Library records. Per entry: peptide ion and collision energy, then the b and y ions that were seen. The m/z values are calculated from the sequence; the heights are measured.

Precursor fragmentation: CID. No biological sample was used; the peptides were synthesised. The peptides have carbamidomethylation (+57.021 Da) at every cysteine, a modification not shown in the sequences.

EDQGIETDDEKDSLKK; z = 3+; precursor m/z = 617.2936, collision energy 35
(238.166 m/z, 1) [y4 2+]
(245.077 m/z, 1) [b2]
(275.208 m/z, 1) [y2]
(295.679 m/z, 1) [y5 2+]
(359.727 m/z, 1) [y6 2+]
(373.135 m/z, 1) [b3]
(388.292 m/z, 1) [y3]
(424.248 m/z, 2) [y7 2+]
(430.157 m/z, 1) [b4]
(475.324 m/z, 1) [y4]
(481.761 m/z, 3) [y8 2+]
(539.275 m/z, 5) [y9 2+]
(543.241 m/z, 1) [b5]
(589.799 m/z, 15) [y10 2+]
(590.351 m/z, 12) [y5]
(654.320 m/z, 100) [y11 2+]
(672.284 m/z, 1) [b6]
(688.278 m/z, 1) [b12 2+]
(710.862 m/z, 13) [y12 2+]
(718.446 m/z, 1) [y6]
(731.794 m/z, 1) [b13 2+]
(739.373 m/z, 48) [y13 2+]
(773.331 m/z, 1) [b7]
(788.336 m/z, 1) [b14 2+]
(803.402 m/z, 6) [y14 2+]
(847.488 m/z, 1) [y7]
(852.384 m/z, 1) [b15 2+]
(860.915 m/z, 2) [y15 2+]
(888.358 m/z, 1) [b8]
(962.515 m/z, 1) [y8]
(1003.385 m/z, 1) [b9]
(1077.542 m/z, 1) [y9]
(1132.428 m/z, 1) [b10]
(1178.590 m/z, 1) [y10]
(1260.523 m/z, 1) [b11]
(1575.666 m/z, 1) [b14]

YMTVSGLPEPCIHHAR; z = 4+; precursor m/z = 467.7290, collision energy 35
(174.096 m/z, 1) [y4 3+]
(175.119 m/z, 1) [y1]
(192.111 m/z, 1) [y3 2+]
(246.156 m/z, 1) [y2]
(260.641 m/z, 1) [y4 2+]
(265.134 m/z, 1) [y6 3+]
(295.111 m/z, 1) [b2]
(297.485 m/z, 1) [y7 3+]
(317.183 m/z, 1) [y5 2+]
(340.500 m/z, 1) [y8 3+]
(372.850 m/z, 1) [y9 3+]
(383.215 m/z, 1) [y3]
(396.159 m/z, 1) [b3]
(397.198 m/z, 1) [y6 2+]
(410.545 m/z, 1) [y10 3+]
(429.552 m/z, 1) [y11 3+]
(445.724 m/z, 8) [y7 2+]
(458.563 m/z, 3) [y12 3+]
(491.586 m/z, 1) [y13 3+]
(495.227 m/z, 1) [b4]
(510.246 m/z, 2) [y8 2+]
(520.274 m/z, 1) [y4]
(525.268 m/z, 2) [y14 3+]
(558.772 m/z, 100) [y9 2+]
(565.266 m/z, 1) [b15 3+]
(568.948 m/z, 1) [y15 3+]
(582.259 m/z, 1) [b5]
(615.314 m/z, 1) [y10 2+]
(633.358 m/z, 1) [y5]
(639.281 m/z, 28) [b6]
(643.825 m/z, 2) [y11 2+]
(687.341 m/z, 2) [y12 2+]
(743.347 m/z, 1) [b13 2+]
(752.365 m/z, 12) [b7]
(787.399 m/z, 1) [y14 2+]
(793.389 m/z, 1) [y6]
(847.395 m/z, 1) [b15 2+]
(849.417 m/z, 1) [b8]
(890.441 m/z, 1) [y7]
(978.460 m/z, 1) [b9]

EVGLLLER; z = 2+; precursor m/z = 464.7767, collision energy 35
(175.119 m/z, 5) [y1]
(229.118 m/z, 5) [b2]
(265.668 m/z, 1) [y4 2+]
(286.140 m/z, 1) [b3]
(304.162 m/z, 31) [y2]
(322.211 m/z, 1) [y5 2+]
(350.721 m/z, 6) [y6 2+]
(399.224 m/z, 4) [b4]
(400.255 m/z, 1) [y7 2+]
(417.246 m/z, 51) [y3]
(512.308 m/z, 4) [b5]
(530.330 m/z, 100) [y4]
(625.392 m/z, 1) [b6]
(643.414 m/z, 1) [y5]
(700.435 m/z, 22) [y6]
(754.435 m/z, 1) [b7]
(799.504 m/z, 1) [y7]

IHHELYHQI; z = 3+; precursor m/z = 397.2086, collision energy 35
(126.079 m/z, 1) [b2 2+]
(132.102 m/z, 2) [y1]
(194.608 m/z, 1) [b3 2+]
(199.113 m/z, 1) [y3 2+]
(251.150 m/z, 8) [b2]
(259.130 m/z, 5) [b4 2+]
(260.160 m/z, 5) [y2]
(280.645 m/z, 1) [y4 2+]
(315.672 m/z, 14) [b5 2+]
(337.187 m/z, 2) [y5 2+]
(388.209 m/z, 19) [b3]
(397.203 m/z, 1) [b6 2+]
(397.219 m/z, 1) [y3]
(465.733 m/z, 35) [b7 2+]
(470.238 m/z, 10) [y7 2+]
(517.252 m/z, 11) [b4]
(529.762 m/z, 26) [b8 2+]
(538.767 m/z, 100) [y8 2+]
(560.283 m/z, 15) [y4]
(630.336 m/z, 1) [b5]
(673.367 m/z, 3) [y5]
(793.399 m/z, 2) [b6]
(802.409 m/z, 1) [y6]
(930.458 m/z, 1) [b7]
(939.468 m/z, 1) [y7]

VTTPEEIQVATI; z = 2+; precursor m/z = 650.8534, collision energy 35
(201.123 m/z, 2) [b2]
(233.150 m/z, 24) [y2]
(302.171 m/z, 4) [b3]
(304.187 m/z, 13) [y3]
(399.224 m/z, 1) [b4]
(403.255 m/z, 14) [y4]
(528.266 m/z, 13) [b5]
(531.314 m/z, 100) [y5]
(644.398 m/z, 3) [y6]
(657.309 m/z, 8) [b6]
(770.393 m/z, 76) [b7]
(773.440 m/z, 6) [y7]
(898.452 m/z, 24) [b8]
(902.483 m/z, 1) [y8]
(997.520 m/z, 32) [b9]
(999.536 m/z, 17) [y9]
(1068.557 m/z, 52) [b10]
(1100.583 m/z, 1) [y10]
(1169.605 m/z, 7) [b11]
(1201.631 m/z, 1) [y11]

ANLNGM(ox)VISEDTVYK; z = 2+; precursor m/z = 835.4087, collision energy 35
(299.171 m/z, 5) [b3]
(310.176 m/z, 26) [y2]
(409.245 m/z, 7) [y3]
(413.214 m/z, 5) [b4]
(421.201 m/z, 1) [y7 2+]
(470.236 m/z, 3) [b5]
(510.292 m/z, 17) [y4]
(527.277 m/z, 1) [y9 2+]
(617.271 m/z, 6) [b6]
(625.319 m/z, 26) [y5]
(629.305 m/z, 1) [y11 2+]
(686.327 m/z, 7) [y12 2+]
(716.340 m/z, 13) [b7]
(742.869 m/z, 50) [y13 2+]
(754.362 m/z, 23) [y6]
(799.890 m/z, 4) [y14 2+]
(829.424 m/z, 1) [b8]
(841.394 m/z, 69) [y7]
(916.456 m/z, 4) [b9]
(954.478 m/z, 100) [y8]
(1045.498 m/z, 6) [b10]
(1053.546 m/z, 53) [y9]
(1160.525 m/z, 6) [b11]
(1200.582 m/z, 14) [y10]
(1257.603 m/z, 48) [y11]
(1261.573 m/z, 3) [b12]
(1360.641 m/z, 12) [b13]
(1371.646 m/z, 32) [y12]
(1484.730 m/z, 2) [y13]
(1523.705 m/z, 6) [b14]

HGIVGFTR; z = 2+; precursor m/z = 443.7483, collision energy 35
(175.119 m/z, 4) [y1]
(195.088 m/z, 58) [b2]
(204.124 m/z, 1) [b4 2+]
(240.632 m/z, 1) [y4 2+]
(276.167 m/z, 1) [y2]
(290.166 m/z, 40) [y5 2+]
(308.172 m/z, 54) [b3]
(356.692 m/z, 1) [b7 2+]
(375.219 m/z, 1) [y7 2+]
(407.240 m/z, 35) [b4]
(423.235 m/z, 6) [y3]
(464.262 m/z, 6) [b5]
(480.257 m/z, 44) [y4]
(579.325 m/z, 96) [y5]
(611.330 m/z, 7) [b6]
(692.409 m/z, 54) [y6]
(712.378 m/z, 1) [b7]
(749.430 m/z, 100) [y7]

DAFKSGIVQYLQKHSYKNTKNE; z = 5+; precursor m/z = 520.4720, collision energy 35
(148.060 m/z, 1) [y1]
(187.071 m/z, 27) [b2]
(245.133 m/z, 6) [y6 3+]
(246.127 m/z, 2) [y4 2+]
(262.103 m/z, 6) [y2]
(275.137 m/z, 1) [b5 2+]
(303.148 m/z, 5) [y5 2+]
(303.648 m/z, 2) [b6 2+]
(328.498 m/z, 6) [y8 3+]
(334.140 m/z, 7) [b3]
(360.190 m/z, 6) [b7 2+]
(367.196 m/z, 4) [y6 2+]
(374.184 m/z, 11) [y9 3+]
(390.198 m/z, 5) [y3]
(409.724 m/z, 9) [b8 2+]
(416.883 m/z, 3) [y10 3+]
(448.727 m/z, 5) [y7 2+]
(459.569 m/z, 8) [y11 3+]
(462.235 m/z, 19) [b4]
(473.753 m/z, 11) [b9 2+]
(491.246 m/z, 17) [y4]
(492.243 m/z, 31) [y8 2+]
(493.605 m/z, 10) [b13 3+]
(539.291 m/z, 4) [b14 3+]
(549.267 m/z, 5) [b5]
(555.285 m/z, 5) [b10 2+]
(560.773 m/z, 20) [y9 2+]
(594.304 m/z, 96) [y14 3+]
(606.288 m/z, 46) [b6]
(611.827 m/z, 5) [b11 2+]
(622.656 m/z, 53) [b16 3+]
(624.820 m/z, 19) [y10 2+]
(665.355 m/z, 46) [b17 3+]
(684.029 m/z, 21) [y17 3+]
(688.849 m/z, 11) [y11 2+]
(703.369 m/z, 8) [b18 3+]
(713.039 m/z, 100) [y18 3+]
(719.372 m/z, 93) [b7]
(733.384 m/z, 4) [y6]
(737.052 m/z, 1) [b19 3+]
(739.904 m/z, 2) [b13 2+]
(745.392 m/z, 12) [y12 2+]
(755.738 m/z, 10) [y19 3+]
(779.750 m/z, 5) [b20 3+]
(804.760 m/z, 1) [y20 3+]
(808.433 m/z, 1) [b14 2+]
(817.764 m/z, 2) [b21 3+]
(818.441 m/z, 23) [b8]
(826.923 m/z, 18) [y13 2+]
(828.440 m/z, 8) [y21 3+]
(851.949 m/z, 1) [b15 2+]
(890.952 m/z, 5) [y14 2+]
(896.447 m/z, 1) [y7]
(933.481 m/z, 1) [b16 2+]
(940.487 m/z, 1) [y15 2+]
(946.499 m/z, 4) [b9]
(983.479 m/z, 2) [y8]
(1054.550 m/z, 1) [b18 2+]
(1069.055 m/z, 1) [y18 2+]
(1105.074 m/z, 1) [b19 2+]
(1109.563 m/z, 1) [b10]
(1120.538 m/z, 1) [y9]
(1350.705 m/z, 1) [b12]

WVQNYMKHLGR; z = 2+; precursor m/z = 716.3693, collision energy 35
(232.140 m/z, 9) [y2]
(286.155 m/z, 7) [b2]
(305.693 m/z, 1) [y5 2+]
(345.224 m/z, 20) [y3]
(371.213 m/z, 2) [y6 2+]
(414.214 m/z, 9) [b3]
(452.745 m/z, 1) [y7 2+]
(475.731 m/z, 1) [b7 2+]
(482.283 m/z, 100) [y4]
(509.766 m/z, 4) [y8 2+]
(528.257 m/z, 7) [b4]
(544.261 m/z, 2) [b8 2+]
(573.795 m/z, 57) [y9 2+]
(600.803 m/z, 2) [b9 2+]
(610.378 m/z, 36) [y5]
(623.330 m/z, 34) [y10 2+]
(629.313 m/z, 5) [b10 2+]
(691.320 m/z, 20) [b5]
(741.419 m/z, 44) [y6]
(822.360 m/z, 13) [b6]
(904.482 m/z, 34) [y7]
(950.455 m/z, 10) [b7]
(1018.525 m/z, 60) [y8]
(1087.514 m/z, 2) [b8]
(1146.584 m/z, 50) [y9]
(1200.598 m/z, 16) [b9]
(1245.652 m/z, 1) [y10]
(1257.620 m/z, 8) [b10]